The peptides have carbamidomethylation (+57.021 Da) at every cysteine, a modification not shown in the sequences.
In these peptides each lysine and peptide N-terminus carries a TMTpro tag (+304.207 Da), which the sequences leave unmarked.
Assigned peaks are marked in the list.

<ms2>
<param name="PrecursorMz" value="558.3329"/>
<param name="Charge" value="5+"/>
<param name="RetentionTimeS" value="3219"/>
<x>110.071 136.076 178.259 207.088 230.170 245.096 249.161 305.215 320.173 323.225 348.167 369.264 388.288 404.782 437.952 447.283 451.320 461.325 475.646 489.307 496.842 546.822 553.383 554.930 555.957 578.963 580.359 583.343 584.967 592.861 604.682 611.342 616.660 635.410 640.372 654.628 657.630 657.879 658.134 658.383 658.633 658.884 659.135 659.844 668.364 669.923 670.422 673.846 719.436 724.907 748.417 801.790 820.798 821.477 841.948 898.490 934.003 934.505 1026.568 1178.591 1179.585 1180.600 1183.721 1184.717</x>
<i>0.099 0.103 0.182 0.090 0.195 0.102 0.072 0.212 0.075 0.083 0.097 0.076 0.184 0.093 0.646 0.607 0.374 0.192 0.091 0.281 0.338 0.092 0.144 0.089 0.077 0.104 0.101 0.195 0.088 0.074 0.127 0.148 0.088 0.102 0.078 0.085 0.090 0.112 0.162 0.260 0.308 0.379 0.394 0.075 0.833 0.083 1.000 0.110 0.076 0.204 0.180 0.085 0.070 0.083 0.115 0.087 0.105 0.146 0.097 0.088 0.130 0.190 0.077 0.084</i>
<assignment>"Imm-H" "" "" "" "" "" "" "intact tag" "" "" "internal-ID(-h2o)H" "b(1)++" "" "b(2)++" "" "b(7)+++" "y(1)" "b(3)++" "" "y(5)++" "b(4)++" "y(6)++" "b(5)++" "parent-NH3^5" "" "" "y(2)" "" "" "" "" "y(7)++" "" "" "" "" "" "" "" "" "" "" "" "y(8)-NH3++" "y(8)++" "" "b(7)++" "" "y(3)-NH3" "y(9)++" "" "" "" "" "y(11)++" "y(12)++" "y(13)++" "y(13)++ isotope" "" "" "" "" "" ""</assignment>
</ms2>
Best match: KALAID(-h2o)HLNEDQLREK, 0.90
Modifications: dehydration on D6; Formula: C105[13C]21H210N28[15N]6O35; Share of listed intensity explained: 49%; Bond coverage: 12 of 15; Protein match: Troponin T, cardiac muscle (Tnnt2, P50752); Species: Mus musculus; Residues the ladder does not order: D6-H7, Q12-R14

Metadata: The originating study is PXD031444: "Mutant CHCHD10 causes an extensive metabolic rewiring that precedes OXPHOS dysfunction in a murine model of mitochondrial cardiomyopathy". The sample is from Mus musculus. Peptides were produced with trypsin as the protease. The fragmentation method was HCD, and the measurements were made on Orbitrap Fusion Lumos.